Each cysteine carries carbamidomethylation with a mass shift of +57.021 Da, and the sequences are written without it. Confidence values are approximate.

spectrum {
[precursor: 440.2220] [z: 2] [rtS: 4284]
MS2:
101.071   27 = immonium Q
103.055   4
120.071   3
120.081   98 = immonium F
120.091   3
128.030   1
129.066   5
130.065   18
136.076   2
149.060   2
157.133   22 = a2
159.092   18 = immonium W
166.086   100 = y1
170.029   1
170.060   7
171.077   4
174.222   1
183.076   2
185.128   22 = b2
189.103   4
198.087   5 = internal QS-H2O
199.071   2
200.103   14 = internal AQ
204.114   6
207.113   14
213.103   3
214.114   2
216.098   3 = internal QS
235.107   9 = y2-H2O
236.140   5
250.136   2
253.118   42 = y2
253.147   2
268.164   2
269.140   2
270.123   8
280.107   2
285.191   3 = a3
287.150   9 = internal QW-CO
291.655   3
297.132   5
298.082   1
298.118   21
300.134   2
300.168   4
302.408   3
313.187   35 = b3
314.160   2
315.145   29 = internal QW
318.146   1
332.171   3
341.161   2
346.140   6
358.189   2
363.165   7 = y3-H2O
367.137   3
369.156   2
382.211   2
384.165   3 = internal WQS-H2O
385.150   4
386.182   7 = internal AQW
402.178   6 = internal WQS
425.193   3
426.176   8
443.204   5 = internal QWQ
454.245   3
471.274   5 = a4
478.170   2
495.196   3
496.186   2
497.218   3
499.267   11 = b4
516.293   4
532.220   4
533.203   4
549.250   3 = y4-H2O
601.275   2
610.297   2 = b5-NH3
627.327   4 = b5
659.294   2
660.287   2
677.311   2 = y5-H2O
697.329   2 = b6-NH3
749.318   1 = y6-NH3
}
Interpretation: IAQWQSF 0.95
Monoisotopic mass: 878.4287 Da | Precursor error: +0.9 ppm | Share of listed intensity explained: 70% | Cleavages seen: 5 of 6 | Protein: Alpha-2-macroglobulin (A2M, P01023) | Taxon: Homo sapiens | Specificity: one end was not made by the enzyme | Order not shown by the fragments: I1-A2

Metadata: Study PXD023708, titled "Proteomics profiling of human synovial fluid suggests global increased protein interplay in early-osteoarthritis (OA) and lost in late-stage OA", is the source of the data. Sample species: Homo sapiens. The sample: material: synovial fluid; clinical group: knee osteoarthritis. The protein sample was treated with trypsin for digestion. Instrument = Q Exactive HF-X; fragmentation = HCD.